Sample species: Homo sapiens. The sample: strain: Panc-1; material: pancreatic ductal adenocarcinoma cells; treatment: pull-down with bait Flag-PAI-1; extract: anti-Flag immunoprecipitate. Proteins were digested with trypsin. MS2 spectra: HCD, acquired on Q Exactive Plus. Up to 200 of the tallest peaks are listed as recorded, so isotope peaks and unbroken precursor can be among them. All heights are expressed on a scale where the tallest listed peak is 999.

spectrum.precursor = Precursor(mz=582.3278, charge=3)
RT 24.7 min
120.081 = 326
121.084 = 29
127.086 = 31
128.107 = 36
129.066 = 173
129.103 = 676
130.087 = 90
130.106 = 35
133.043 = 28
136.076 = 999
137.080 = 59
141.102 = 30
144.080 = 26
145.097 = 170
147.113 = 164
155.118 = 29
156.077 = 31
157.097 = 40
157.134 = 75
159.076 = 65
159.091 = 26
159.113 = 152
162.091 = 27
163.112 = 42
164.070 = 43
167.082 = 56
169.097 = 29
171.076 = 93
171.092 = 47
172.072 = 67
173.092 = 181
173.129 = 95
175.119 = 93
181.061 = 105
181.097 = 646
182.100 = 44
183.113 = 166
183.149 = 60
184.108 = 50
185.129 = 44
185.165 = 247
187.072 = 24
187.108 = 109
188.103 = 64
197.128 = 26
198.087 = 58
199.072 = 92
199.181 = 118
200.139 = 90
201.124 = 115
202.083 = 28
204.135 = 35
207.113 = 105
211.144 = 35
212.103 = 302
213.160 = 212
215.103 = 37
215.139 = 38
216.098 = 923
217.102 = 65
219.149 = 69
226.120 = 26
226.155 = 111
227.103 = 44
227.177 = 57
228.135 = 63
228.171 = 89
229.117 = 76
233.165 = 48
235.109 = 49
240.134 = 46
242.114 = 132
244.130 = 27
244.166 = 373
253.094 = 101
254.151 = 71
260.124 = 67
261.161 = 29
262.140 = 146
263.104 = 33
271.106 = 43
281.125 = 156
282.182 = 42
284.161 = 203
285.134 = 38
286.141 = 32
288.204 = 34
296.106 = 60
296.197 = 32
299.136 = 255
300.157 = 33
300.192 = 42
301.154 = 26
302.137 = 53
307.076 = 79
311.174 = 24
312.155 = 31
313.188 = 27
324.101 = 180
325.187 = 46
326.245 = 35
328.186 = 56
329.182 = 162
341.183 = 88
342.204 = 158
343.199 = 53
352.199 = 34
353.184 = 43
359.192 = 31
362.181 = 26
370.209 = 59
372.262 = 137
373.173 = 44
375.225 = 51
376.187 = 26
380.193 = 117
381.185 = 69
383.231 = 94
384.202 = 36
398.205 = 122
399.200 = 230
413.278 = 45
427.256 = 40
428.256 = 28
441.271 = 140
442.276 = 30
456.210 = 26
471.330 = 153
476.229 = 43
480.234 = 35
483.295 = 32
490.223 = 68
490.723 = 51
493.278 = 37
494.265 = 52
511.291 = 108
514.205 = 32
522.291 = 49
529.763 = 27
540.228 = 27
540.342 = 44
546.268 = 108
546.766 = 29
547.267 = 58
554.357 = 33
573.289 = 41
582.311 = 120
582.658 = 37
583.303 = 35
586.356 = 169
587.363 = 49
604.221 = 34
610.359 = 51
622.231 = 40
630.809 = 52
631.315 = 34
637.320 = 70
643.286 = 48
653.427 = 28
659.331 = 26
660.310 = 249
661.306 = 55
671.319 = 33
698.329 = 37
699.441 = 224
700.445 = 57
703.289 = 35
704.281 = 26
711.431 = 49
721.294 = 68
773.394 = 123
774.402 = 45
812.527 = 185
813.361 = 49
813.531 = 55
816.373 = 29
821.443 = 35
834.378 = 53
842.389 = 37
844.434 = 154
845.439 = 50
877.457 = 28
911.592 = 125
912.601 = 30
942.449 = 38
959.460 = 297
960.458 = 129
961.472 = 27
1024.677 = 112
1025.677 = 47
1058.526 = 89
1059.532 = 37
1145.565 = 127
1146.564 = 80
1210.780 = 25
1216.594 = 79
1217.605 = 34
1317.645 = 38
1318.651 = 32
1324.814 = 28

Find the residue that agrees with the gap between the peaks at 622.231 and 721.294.
The residue mass of valine (V) is 99.068, which matches the gap of 99.063.

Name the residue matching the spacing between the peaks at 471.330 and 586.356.
Gap: 115.026 | Match: aspartate (D) | Residue mass: 115.027

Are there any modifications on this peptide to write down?
Yes, namely carbamidomethylation on C2.

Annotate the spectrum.
147.113 y1 +K | 244.166 y2 +P | 372.262 y3 +K | 471.330 y4 +V | 586.356 y5 +D | 699.441 y6 +I | 812.527 y7 +I | 911.592 y8 +V | 1024.677 y9 +L | 1210.780 y11 +SV | 1324.814 y12 +N | 442.276 y12^3 | 324.101 b2 +YC[Carbamidomethyl] | 622.231 b5 +PNS | 721.294 b6 +V | 834.378 b7 +L | 129.103 y1-H2O | 130.087 y1-NH3 | 226.155 y2-H2O | 604.221 b5-H2O | 703.289 b6-H2O | 816.373 b7-H2O | 296.106 a2 | 281.125 int. PNS-H2O | 282.182 int. SVL-H2O | 299.136 int. PNS | 300.192 int. SVL | 326.245 int. LVI | 328.186 int. IDV | 342.204 int. IID | 343.199 int. DVK | 398.205 int. PNSV | 441.271 int. VIID | 511.291 int. PNSVL | 610.359 int. PNSVLV | 133.043 imm C(cam) | 136.076 imm Y | 130.106 y1-H2O isotope | 137.080 imm Y isotope | 587.363 y5 isotope | 700.445 y6 isotope | 813.531 y7 isotope | 912.601 y8 isotope | 1025.677 y9 isotope

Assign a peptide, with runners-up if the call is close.
YC[Carbamidomethyl]PNSVLVIIDVKPK - 0.99
Probable second peptide in the scan: FVHSENQHLVSPEALDFLDK (4+, m/z 582.04): 262.140 y2 | 375.225 y3 | 384.202 b3 | 522.291 y4 | 637.320 y5 | 821.443 y7